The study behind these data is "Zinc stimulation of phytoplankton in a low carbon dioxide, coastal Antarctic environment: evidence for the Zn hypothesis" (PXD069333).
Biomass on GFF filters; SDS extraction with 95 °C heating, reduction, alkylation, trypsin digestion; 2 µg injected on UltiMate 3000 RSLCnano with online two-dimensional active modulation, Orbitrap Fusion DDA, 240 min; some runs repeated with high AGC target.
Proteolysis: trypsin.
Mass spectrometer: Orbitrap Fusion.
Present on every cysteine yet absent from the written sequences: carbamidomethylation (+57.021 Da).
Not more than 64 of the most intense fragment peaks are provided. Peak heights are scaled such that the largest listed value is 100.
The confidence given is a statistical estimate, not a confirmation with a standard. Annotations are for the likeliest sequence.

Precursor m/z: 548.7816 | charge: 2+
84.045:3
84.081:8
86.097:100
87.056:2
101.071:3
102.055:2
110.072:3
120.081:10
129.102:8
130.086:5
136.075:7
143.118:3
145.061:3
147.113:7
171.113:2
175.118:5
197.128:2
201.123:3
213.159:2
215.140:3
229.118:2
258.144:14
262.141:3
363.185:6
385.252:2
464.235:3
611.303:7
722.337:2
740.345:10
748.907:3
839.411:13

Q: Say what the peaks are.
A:
* 86.10 = L/I immonium
* 258.14 = b3
* 839.41 = y7
* 740.35 = y6
* 120.08 = F immonium
* 129.10 = y1-18
* 84.08 = K-17 immonium
* 611.30 = y5
* 147.11 = y1
* 363.19 = y3
* 130.09 = y1-17
* 84.05 = E-18 immonium
* 143.12 = int(GI-28)
* 145.06 = b2
* 464.24 = y4
* 262.14 = y2
* 201.12 = int(VE-28)
* 722.34 = y6-18
* 213.16 = int(IV)
* 171.11 = int(GI)
* 102.06 = E immonium
* 229.12 = int(VE)

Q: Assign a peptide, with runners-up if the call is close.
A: {"SGIVEFTTDK": "99%"}

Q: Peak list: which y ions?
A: y1, y2, y3, y4, y5, y6 and y7.

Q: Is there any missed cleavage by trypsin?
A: No missed sites.